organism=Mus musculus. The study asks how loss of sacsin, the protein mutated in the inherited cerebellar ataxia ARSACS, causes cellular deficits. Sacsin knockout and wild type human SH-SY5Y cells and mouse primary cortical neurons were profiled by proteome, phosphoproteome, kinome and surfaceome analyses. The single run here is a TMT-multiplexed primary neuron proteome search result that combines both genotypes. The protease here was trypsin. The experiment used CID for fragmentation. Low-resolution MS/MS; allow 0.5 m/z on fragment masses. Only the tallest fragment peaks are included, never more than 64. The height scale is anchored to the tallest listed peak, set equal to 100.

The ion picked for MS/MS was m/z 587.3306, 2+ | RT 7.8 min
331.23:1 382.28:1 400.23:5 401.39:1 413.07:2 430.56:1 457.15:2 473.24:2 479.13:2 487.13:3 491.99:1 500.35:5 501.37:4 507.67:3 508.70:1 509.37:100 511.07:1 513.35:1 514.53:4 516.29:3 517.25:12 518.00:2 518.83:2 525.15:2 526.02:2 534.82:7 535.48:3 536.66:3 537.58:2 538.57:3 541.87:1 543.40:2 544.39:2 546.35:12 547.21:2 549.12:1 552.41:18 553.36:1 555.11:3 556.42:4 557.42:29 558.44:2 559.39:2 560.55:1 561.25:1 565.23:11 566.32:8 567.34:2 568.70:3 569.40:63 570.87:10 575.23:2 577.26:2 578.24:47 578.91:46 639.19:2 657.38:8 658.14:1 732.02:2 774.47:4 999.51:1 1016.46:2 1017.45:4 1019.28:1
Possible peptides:
- (tmt)-TGETRPAGR - highly likely
Precursor mass error: +0.1 ppm | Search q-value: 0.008 | Observed mass: 1172.647 Da | Order taken from the database: T1-E3, P6-R9
Fragment annotation: y4 = 400.23, y4 isotope = 401.39, b3 = 517.25, y5 = 556.42, precursor-18^2 = 578.24, y6 = 657.38, b5 = 774.47